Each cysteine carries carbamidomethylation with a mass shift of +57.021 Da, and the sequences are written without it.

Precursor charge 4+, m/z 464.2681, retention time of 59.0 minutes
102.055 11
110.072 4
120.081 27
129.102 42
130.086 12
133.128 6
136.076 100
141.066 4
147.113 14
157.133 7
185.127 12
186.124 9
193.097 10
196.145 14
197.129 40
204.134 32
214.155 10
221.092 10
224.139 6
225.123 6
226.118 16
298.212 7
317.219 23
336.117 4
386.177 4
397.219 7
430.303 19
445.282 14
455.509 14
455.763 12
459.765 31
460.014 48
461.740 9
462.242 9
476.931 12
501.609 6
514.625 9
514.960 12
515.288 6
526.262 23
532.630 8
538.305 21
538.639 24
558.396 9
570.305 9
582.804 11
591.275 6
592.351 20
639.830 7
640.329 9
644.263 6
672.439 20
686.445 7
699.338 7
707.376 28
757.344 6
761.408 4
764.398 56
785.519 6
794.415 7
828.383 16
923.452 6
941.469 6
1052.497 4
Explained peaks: y1 at 147.113; y2 at 204.134; y3 at 317.219; y4 at 430.303; y5 at 558.396; y6 at 672.439; y7 at 785.519; y12+++ at 476.931; y13+++ at 514.625; y14+++ at 538.305; y1-H2O at 129.102; y1-NH3 at 130.086; y2-H2O at 186.124; b2-H2O at 224.139; b2-NH3 at 225.123; b7-NH3 at 794.415; b7-H2O++ at 397.219; b8-NH3 at 923.452; b8-H2O++ at 461.740; b9-NH3 at 1052.497; b9-H2O++ at 526.262; b10-H2O++ at 582.804; b11-H2O++ at 639.830; a2 at 214.155; precursor-H2O++++ at 459.765; precursor-NH3++++ at 460.014; LAI internal at 298.212; RND internal at 386.177; E immonium at 102.055; b8-H2O++ M+1 at 462.242; y13+++ M+1 at 514.960; y14+++ M+1 at 538.639; b11-H2O++ M+1 at 640.329
Candidates: {"QLAIRNDEELNKLLGK": "very strong"}
PTMs: none
Calculated monoisotopic mass: 1853.0371 Da
Precursor error: +3.4 ppm

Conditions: Source organism: Homo sapiens. Conditions of this sample: extract: whole proteome; method: triplex SILAC (light/medium/heavy), basic reversed-phase fractionation, Q Exactive; silac mix: light DMSO, medium lenalidomide 1 uM, heavy lenalidomide 10 uM; fraction: 10. Fragmented by HCD.